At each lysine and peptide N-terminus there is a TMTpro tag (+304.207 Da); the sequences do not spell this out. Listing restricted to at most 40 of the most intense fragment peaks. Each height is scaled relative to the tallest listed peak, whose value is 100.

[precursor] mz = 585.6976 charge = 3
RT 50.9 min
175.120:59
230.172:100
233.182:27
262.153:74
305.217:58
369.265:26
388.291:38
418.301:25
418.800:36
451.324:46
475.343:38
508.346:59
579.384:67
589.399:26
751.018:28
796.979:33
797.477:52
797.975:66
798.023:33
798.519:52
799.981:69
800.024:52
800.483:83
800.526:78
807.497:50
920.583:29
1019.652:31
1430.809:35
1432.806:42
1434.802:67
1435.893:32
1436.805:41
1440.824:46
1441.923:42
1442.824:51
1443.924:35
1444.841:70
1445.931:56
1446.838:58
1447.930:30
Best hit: IKVSNTLESR
ID confidence: 0.90
Not ruled out: nothing close
Modifications: only the fixed ones
Elemental formula: C64[13C]14H137N17[15N]4O23
Share of listed intensity explained: 13%
Backbone bonds with an ion: 4 of 9
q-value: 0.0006
Precursor neutral mass: 1754.071 Da
Stretches of unproven order: K2-V3, S4-E8
Identified fragments: y1 at 175.120; y2 at 262.153; cleaved tag at 305.217; b1 at 418.301; b3(2+) at 475.343

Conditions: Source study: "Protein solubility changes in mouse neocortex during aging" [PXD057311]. Sample species: Mus musculus. The sample: run type: fraction series; material: neocortex; fraction: basic pH fraction 20. Protease for the digest: trypsin. Acquisition details: instrument Orbitrap Exploris 480, fragmentation HCD.